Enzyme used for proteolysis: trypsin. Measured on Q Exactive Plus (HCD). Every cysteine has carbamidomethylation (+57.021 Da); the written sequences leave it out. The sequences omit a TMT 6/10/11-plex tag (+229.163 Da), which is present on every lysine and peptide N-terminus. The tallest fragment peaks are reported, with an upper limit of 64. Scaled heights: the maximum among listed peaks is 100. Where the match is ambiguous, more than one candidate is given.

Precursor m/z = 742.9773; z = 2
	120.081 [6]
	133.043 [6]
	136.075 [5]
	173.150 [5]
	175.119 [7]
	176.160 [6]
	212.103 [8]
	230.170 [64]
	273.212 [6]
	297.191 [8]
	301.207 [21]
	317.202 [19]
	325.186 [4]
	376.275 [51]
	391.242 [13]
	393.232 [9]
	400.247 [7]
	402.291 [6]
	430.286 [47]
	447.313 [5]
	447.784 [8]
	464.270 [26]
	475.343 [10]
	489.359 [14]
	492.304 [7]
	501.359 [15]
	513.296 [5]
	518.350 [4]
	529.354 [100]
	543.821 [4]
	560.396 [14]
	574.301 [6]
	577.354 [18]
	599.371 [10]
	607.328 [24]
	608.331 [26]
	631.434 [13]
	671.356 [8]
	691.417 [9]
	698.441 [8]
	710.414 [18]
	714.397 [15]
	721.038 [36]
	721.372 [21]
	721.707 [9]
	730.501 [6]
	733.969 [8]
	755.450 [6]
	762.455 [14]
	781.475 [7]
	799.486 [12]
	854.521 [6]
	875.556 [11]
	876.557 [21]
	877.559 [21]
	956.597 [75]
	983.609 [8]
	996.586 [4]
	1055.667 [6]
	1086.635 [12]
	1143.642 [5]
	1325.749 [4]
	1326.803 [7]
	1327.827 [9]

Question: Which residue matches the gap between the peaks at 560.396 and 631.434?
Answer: The residue mass of alanine (A) is 71.037, which matches the gap of 71.038.

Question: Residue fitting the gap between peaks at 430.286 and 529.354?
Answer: Gap 99.068: valine (V), residue mass 99.068.

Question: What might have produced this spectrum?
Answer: SLVPEVAALK
Probability: 0.99

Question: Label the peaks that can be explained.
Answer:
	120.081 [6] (?)
	133.043 [6] (?)
	136.075 [5] (?)
	173.150 [5] (?)
	175.119 [7] (?)
	176.160 [6] (?)
	212.103 [8] (?)
	230.170 [64] (whole tag)
	273.212 [6] (?)
	297.191 [8] (?)
	301.207 [21] (?)
	317.202 [19] (b1)
	325.186 [4] (?)
	376.275 [51] (y1)
	391.242 [13] (?)
	393.232 [9] (?)
	400.247 [7] (?)
	402.291 [6] (a2)
	430.286 [47] (b2)
	447.313 [5] (?)
	447.784 [8] (?)
	464.270 [26] (?)
	475.343 [10] (?)
	489.359 [14] (y2)
	492.304 [7] (?)
	501.359 [15] (a3)
	513.296 [5] (?)
	518.350 [4] (?)
	529.354 [100] (b3)
	543.821 [4] (?)
	560.396 [14] (y3)
	574.301 [6] (?)
	577.354 [18] (?)
	599.371 [10] (?)
	607.328 [24] (?)
	608.331 [26] (?)
	631.434 [13] (y4)
	671.356 [8] (?)
	691.417 [9] (?)
	698.441 [8] (?)
	710.414 [18] (?)
	714.397 [15] (?)
	721.038 [36] (?)
	721.372 [21] (?)
	721.707 [9] (?)
	730.501 [6] (y5)
	733.969 [8] (parent-H2O²⁺)
	755.450 [6] (b5)
	762.455 [14] (?)
	781.475 [7] (?)
	799.486 [12] (?)
	854.521 [6] (b6)
	875.556 [11] (?)
	876.557 [21] (?)
	877.559 [21] (?)
	956.597 [75] (y7)
	983.609 [8] (?)
	996.586 [4] (b8)
	1055.667 [6] (y8)
	1086.635 [12] (?)
	1143.642 [5] (?)
	1325.749 [4] (?)
	1326.803 [7] (?)
	1327.827 [9] (?)

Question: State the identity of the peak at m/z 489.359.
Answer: m/z 489.359 corresponds to y2, i.e. the last 2 residues (LK), charge 1+.

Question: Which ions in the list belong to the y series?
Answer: y1, y2, y3, y4, y5, y7 and y8.

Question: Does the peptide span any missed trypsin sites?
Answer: No.

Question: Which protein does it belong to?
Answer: HD family phosphohydrolase (DQK91_03820, A0A6P1ZL16), residues 222 to 231.